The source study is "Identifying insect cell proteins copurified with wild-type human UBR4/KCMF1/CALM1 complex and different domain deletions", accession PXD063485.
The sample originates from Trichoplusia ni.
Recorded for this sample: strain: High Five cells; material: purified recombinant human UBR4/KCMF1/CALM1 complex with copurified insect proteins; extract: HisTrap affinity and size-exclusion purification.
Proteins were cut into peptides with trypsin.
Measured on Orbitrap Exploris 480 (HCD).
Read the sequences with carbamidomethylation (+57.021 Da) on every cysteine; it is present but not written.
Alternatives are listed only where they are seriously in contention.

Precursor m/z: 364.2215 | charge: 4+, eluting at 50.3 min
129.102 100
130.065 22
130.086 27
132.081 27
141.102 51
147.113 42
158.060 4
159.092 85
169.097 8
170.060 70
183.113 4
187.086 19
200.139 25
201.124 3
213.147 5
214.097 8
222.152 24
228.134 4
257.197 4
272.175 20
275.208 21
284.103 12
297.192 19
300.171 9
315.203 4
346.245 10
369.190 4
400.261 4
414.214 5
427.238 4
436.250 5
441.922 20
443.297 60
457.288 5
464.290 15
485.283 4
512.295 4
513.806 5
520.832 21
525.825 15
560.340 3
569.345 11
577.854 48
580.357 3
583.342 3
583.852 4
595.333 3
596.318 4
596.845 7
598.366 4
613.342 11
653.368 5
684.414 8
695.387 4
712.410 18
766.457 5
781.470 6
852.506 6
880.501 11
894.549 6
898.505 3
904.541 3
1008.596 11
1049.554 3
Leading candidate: LWNLQRTVPAKK
Reliability: very high
Not ruled out: -
Chemical formula: C67H112N20O16
Mass error: +0.3 ppm
Bond coverage: 8 of 11
Taxon: Trichoplusia ni
Measured neutral mass: 1452.857 Da
Peak labels:
m/z 147.11: y1 +K
m/z 275.21: y2 +K
m/z 346.25: y3 +A
m/z 443.30: y4 +P
m/z 222.15: y4 2+
m/z 400.26: y7 2+ +RTV
m/z 464.29: y8 2+ +Q
m/z 520.83: y9 2+ +L
m/z 577.85: y10 2+ +N
m/z 300.17: b2 +LW
m/z 414.21: b3 +N
m/z 129.10: y1-H2O
m/z 130.09: y1-NH3
m/z 257.20: y2-H2O
m/z 569.35: y10-NH3 2+
m/z 272.18: a2
m/z 141.10: internal PA-CO
m/z 169.10: internal PA
m/z 183.11: internal TV-H2O
m/z 200.14: internal AK
m/z 201.12: internal TV
m/z 228.13: internal NL
m/z 297.19: internal PAK
m/z 485.28: internal QRTV
m/z 512.30: internal NLQR
m/z 159.09: imm W